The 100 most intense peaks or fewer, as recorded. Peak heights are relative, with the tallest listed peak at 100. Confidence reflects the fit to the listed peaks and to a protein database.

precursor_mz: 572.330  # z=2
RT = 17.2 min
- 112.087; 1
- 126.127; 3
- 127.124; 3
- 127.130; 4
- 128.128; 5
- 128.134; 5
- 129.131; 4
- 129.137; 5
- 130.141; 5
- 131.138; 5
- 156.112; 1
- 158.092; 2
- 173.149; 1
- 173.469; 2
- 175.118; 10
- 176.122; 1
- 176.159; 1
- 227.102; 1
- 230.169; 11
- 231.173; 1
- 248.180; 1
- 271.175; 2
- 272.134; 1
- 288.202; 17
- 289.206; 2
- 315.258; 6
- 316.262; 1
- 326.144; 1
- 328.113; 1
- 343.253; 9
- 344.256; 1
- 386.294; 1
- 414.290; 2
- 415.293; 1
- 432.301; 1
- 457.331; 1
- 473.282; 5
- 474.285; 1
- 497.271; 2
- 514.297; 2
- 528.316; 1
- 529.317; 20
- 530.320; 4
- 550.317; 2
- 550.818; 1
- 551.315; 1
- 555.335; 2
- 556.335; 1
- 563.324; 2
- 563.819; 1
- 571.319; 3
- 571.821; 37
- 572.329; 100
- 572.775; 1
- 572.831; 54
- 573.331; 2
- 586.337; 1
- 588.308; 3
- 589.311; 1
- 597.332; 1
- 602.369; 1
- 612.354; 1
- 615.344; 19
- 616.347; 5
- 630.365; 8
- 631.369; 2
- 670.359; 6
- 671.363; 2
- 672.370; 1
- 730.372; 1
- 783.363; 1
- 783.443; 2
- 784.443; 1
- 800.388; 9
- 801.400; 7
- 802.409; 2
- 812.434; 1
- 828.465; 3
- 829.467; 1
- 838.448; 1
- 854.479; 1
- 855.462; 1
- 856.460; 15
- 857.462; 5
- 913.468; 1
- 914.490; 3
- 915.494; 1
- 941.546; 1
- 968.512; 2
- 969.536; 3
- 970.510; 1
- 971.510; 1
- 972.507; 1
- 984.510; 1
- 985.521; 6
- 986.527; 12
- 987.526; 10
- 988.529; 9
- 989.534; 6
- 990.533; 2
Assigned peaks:
precursor^2+ 572.329
precursor^2+ 13C 572.831
b3 529.317
y5 615.344
y2 288.202
b6 856.460
cleaved tag 230.169
y1 175.118
b1 343.253
b4 630.365
a1 315.258
b6 13C 857.462
y5 13C 616.347
reporter ion 129.137
reporter ion 130.141
reporter ion 131.138
reporter ion 128.134
reporter ion 128.128
reporter ion 129.131
reporter ion 127.130
b3 13C 530.320
reporter ion 126.127
b7 969.536
a6 828.465
reporter ion 127.124
y4 514.297
y4-17 497.271
y2-17 271.175
b2 414.290
y1-17 158.092
precursor-18^2+ 563.324
y2 13C 289.206
precursor^2+ 13C2 573.331
b4 13C 631.369
y6 730.372
b1 13C 344.256
a6 13C 829.467
int PE 227.102
a7 941.546
b4-18 612.354
cleaved tag 13C 231.173
a1 13C 316.262
immonium R-17 112.087
y5-18 597.332
y1 13C 176.122
a2 386.294
b2 13C 415.293
a4 602.369
b6-18 838.448
Best match: [TMT6plex]-LADTPELR - very high
Modified residues: a TMT 6/10/11-plex tag on the N-terminus; Calculated monoisotopic mass: 1142.6498 Da; Matched intensity: 69%; Cleavages seen: 6 of 7; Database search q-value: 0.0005; Protein: Single-stranded DNA-binding protein (CTHT_0025560, G0S604); Residues: 36-43; Order taken from the database: P5-E6
Probably mixed in: [TMT6plex]-LPDDIANR (2+, m/z 571.82): y4 473.282, b3 555.335, y5 588.308, b4 670.359, b5 783.443, y7 800.388, b6 854.479

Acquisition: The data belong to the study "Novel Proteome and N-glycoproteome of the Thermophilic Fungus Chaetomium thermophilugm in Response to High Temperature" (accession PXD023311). Organism of origin: Thermochaetoides thermophila. The sample: strain: CGMCC 3.17990; material: mycelium; medium: CCM medium; time: 3 days growth; temperature: 30, 50 and 55 °C mixed in one TMT set; fraction: 11. The digesting enzyme was trypsin. These are HCD spectra acquired on Q Exactive Plus.